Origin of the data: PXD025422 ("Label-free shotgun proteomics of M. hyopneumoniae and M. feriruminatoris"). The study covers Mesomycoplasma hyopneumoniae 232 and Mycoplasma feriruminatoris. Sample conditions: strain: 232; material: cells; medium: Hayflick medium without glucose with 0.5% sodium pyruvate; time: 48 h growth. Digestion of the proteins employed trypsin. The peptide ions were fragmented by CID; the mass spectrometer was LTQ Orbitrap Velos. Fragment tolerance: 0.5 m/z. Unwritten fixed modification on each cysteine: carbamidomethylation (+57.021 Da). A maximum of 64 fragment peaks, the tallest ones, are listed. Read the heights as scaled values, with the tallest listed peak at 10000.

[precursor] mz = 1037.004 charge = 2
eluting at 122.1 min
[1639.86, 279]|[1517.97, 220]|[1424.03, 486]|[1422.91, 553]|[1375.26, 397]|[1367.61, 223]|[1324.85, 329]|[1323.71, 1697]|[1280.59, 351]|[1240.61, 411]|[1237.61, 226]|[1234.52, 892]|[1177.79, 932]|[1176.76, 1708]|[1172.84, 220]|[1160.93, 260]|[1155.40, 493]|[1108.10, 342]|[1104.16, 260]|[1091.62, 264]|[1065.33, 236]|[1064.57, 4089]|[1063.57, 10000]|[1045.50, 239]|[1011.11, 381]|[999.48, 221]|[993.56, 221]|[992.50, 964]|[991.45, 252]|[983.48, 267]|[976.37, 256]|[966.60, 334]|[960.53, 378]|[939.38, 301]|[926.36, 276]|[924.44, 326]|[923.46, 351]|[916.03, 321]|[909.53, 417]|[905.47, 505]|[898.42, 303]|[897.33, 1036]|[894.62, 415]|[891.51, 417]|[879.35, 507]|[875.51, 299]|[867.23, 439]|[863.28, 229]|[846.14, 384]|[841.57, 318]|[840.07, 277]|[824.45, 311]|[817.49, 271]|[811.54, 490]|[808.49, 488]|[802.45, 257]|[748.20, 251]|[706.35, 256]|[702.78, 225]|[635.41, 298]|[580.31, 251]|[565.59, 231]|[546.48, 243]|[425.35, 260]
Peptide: SDDFDAVFIPGGFAAQLFR
Conf.: strong
PTMs: none
Chemical formula: C97H137N23O28
Share of listed intensity explained: 60%
From protein: DJ-1/PfpI domain-containing protein (mhp127, Q601S4)
Taxon: Mesomycoplasma hyopneumoniae
Stretches of unproven order: S1-A6, G12-R19
What each peak is:
| m/z | ion |
|---|---|
| 879.35 | b8-H2O |
| 891.51 | y8-H2O |
| 897.33 | b8 |
| 898.42 | b8 isotope |
| 909.53 | y8 |
| 966.60 | y9 |
| 992.50 | b9-H2O |
| 1063.57 | y10 |
| 1064.57 | y10 isotope |
| 1176.76 | y11 |
| 1177.79 | y11 isotope |
| 1323.71 | y12 |
| 1324.85 | y12 isotope |
| 1422.91 | y13 |
| 1424.03 | y13 isotope |